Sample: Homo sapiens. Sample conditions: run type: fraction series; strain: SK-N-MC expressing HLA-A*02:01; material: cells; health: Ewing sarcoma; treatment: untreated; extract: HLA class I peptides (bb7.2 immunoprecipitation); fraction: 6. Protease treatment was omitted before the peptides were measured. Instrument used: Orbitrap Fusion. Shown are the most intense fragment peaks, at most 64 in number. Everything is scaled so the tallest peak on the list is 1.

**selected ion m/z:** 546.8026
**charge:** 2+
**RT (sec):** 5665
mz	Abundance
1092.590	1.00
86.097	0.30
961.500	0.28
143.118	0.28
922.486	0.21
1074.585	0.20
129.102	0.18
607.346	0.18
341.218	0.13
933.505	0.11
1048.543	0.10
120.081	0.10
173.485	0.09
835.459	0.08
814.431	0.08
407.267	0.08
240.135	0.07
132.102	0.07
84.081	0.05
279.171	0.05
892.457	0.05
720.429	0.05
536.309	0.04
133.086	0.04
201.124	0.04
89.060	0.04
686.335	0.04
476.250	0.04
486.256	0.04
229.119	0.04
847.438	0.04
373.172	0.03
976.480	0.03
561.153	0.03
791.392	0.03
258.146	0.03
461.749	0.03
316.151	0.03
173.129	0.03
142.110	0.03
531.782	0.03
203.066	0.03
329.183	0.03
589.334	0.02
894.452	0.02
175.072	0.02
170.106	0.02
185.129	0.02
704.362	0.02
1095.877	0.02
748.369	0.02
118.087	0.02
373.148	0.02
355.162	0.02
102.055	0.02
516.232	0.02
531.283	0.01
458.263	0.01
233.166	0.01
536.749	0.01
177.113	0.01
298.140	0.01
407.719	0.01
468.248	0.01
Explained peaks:
- 84.081: imm. K-NH3
- 86.097: imm. L/I
- 102.055: imm. E
- 120.081: imm. F
- 132.102: y1
- 143.118: a2
- 173.129: int(LS-CO)
- 175.072: int(SD-CO)
- 185.129: int(IA)
- 201.124: int(LS)
- 203.066: int(SD)
- 229.119: int(DI)
- 240.135: b3-H2O
- 258.146: b3
- 279.171: y2
- 298.140: int(LSD-H2O)
- 316.151: int(LSD)
- 329.183: int(AEK)
- 355.162: b4-H2O
- 373.172: b4
- 407.267: y3
- 407.719: b8^2+
- 458.263: a5
- 461.749: y8^2+
- 468.248: b5-H2O
- 476.250: int(AEKF)
- 486.256: b5
- 536.309: y4
- 589.334: y5-H2O
- 607.346: y5
- 686.335: b7
- 720.429: y6
- 814.431: b8
- 835.459: y7
- 922.486: y8
- 933.505: a9
- 961.500: b9
- 1092.590: precursor
ID: GLSDIAEKFL
Match probability: 99%
Lower-ranked matches: none
Formula: C50H81N11O16
Calculated mass: 1091.5863 Da
Mass error: +4.0 ppm
Matched intensity: 74%
Bond coverage: 8 of 9
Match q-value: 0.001
From protein: Transcriptional regulator ATRX (ATRX, P46100)
Taxon: Homo sapiens
Observed mass: 1091.591 Da
Order not shown by the fragments: G1-L2